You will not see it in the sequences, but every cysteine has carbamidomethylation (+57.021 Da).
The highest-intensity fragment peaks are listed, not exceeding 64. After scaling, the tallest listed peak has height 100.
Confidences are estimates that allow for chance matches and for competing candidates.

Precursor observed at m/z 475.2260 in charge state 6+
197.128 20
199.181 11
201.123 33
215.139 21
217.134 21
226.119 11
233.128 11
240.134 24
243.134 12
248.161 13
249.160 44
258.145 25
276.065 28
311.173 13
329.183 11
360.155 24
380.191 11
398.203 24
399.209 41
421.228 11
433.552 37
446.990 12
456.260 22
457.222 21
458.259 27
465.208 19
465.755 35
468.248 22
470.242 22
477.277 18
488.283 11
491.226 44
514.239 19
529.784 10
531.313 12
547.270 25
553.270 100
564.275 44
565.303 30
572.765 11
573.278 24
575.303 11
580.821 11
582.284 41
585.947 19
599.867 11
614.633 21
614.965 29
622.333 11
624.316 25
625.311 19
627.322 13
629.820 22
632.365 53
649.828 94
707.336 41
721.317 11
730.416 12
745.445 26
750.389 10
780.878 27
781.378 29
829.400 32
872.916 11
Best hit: VASASAGSCDVPSPFN(+0.98)HRPGSHLDSHR
Certainty: good
PTMs: deamidation on N16; Elemental formula: C118H180N40O41S; Theoretical neutral mass: 2845.2950 Da; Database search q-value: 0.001; Organism: Homo sapiens; Measured neutral mass: 2845.312 Da
Interpreted peaks:
ion	m/z
b3-H2O	240.134
b3	258.145
b4-H2O	311.173
b4	329.183
internal PFN(+0.98)	360.155
b5-H2O	398.203
y3	399.209
y11+++	433.552
y4	514.239
y14+++	553.270
y15+++	582.284
y16+++	614.633
y16+++ 13C	614.965
y5	627.322
y11++	649.828
y12++	707.336
y13++	780.878
y13++ 13C	781.378
y14++	829.400
y15++	872.916

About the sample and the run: The study covers Homo sapiens and Mus musculus. Experimental condition: strain: hiPSC-derived induced neurons; material: induced neurons; time: 3 weeks; extract: postsynaptic density fraction. Proteins were subjected to digestion with trypsin. Instrument: Q Exactive; fragmentation: HCD.